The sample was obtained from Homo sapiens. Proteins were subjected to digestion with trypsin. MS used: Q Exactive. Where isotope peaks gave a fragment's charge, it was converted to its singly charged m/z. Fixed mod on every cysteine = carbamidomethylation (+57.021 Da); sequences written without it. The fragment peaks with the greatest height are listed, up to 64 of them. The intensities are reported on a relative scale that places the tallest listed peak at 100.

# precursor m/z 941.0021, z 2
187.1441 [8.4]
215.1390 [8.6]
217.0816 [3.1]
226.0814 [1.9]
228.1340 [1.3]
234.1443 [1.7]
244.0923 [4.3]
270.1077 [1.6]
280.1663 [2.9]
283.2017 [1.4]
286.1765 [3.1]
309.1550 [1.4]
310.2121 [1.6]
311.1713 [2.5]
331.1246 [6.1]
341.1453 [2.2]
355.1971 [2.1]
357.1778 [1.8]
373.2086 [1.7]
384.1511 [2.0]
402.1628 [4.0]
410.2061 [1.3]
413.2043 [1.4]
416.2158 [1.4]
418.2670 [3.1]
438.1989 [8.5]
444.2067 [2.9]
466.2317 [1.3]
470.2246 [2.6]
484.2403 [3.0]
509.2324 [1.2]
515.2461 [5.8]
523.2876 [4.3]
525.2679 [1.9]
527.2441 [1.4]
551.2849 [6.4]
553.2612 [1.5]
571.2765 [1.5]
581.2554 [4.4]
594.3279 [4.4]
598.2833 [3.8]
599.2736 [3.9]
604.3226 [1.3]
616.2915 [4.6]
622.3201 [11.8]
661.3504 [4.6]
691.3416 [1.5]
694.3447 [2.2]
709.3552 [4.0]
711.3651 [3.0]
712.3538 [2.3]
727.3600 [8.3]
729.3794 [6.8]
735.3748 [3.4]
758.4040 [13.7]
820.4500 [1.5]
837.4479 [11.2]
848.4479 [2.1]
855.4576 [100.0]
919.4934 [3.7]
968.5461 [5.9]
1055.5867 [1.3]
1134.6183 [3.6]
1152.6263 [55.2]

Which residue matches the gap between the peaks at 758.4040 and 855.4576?
The step is 97.0536; proline (P) has residue mass 97.0528 and matches it.

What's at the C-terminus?
Residue: lysine (K).

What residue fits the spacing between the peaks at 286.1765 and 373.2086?
For a gap of 87.0321, the match is serine (S), with residue mass 87.0320.

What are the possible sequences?
TLASENIPSLPPGGELASK, probability 0.99

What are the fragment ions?
y(9) at 855.4576, y(12) at 1152.6263, y(8) at 758.4040, y(9)-H2O at 837.4479, b(2) at 215.1390, int. PPGGE at 438.1989, a(2) at 187.1441, b(7) at 729.3794, int. PPGGEL at 551.2849, int. SEN at 331.1246, y(10) at 968.5461, y(7) at 661.3504, b(6) at 616.2915, int. EN at 244.0923, int. ASEN at 402.1628, b(6)-NH3 at 599.2736, b(6)-H2O at 598.2833, y(12)-H2O at 1134.6183, b(3) at 286.1765, int. SE at 217.0816, y(4) at 418.2670, b(5)-H2O at 484.2403, b(7)-H2O at 711.3651, int. SENI at 444.2067, b(7)-NH3 at 712.3538, int. PGGE at 341.1453, b(4)-H2O at 355.1971, int. PGGELA at 525.2679, int. EN-H2O at 226.0814, int. ENI at 357.1778, b(4) at 373.2086, y(2) at 234.1443, int. PPGG at 309.1550, int. NI at 228.1340, y(6) at 604.3226

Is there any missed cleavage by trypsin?
There are none.

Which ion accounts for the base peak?
m/z 855.4576: y(9), the last 9 residues (PPGGELASK), charge 1+.

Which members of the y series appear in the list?
y2, y4, y6, y7, y8, y9, y10 and y12.